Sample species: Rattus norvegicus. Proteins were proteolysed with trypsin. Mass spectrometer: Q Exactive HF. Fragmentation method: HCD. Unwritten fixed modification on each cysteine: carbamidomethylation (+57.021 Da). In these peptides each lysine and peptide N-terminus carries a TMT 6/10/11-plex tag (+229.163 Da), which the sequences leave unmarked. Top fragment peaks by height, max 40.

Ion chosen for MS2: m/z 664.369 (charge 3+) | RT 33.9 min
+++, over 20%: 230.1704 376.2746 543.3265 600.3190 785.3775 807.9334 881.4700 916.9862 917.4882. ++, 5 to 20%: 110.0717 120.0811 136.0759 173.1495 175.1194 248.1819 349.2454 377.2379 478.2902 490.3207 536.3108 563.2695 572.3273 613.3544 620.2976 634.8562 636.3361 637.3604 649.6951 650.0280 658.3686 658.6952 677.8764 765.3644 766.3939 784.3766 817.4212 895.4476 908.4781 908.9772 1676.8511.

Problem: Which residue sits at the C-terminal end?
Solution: Residue: lysine (K).

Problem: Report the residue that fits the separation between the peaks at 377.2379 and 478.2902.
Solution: The gap equals 101.0523 and corresponds to threonine (T), which has a residue mass of 101.0477.

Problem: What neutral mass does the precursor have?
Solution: 1990.085 Da, the result of (m/z minus 1.00728) times 3.

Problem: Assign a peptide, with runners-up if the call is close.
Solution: FTFNKEETCK
Confidence: 99%

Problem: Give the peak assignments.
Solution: 120.0811: imm. F, 230.1704: cleaved tag, 349.2454: a1, 376.2746: y1, 377.2379: b1, 478.2902: b2, 536.3108: y2, 613.3544: b6++, 637.3604: y3, 658.3686: prec-H2O+++, 658.6952: prec-NH3+++, 677.8764: b7++, 766.3939: y4, 807.9334: y9++, 895.4476: y5

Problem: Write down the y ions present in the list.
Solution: y1, y2, y3, y4, y5 and y9.

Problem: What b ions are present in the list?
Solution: b1, b2, b6 and b7.

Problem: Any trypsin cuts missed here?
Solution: 1 left uncut: after K5.

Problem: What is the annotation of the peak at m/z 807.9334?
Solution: That peak, m/z 807.9334, is y9++: the last 9 residues (TFNKEETCK), charge 2+.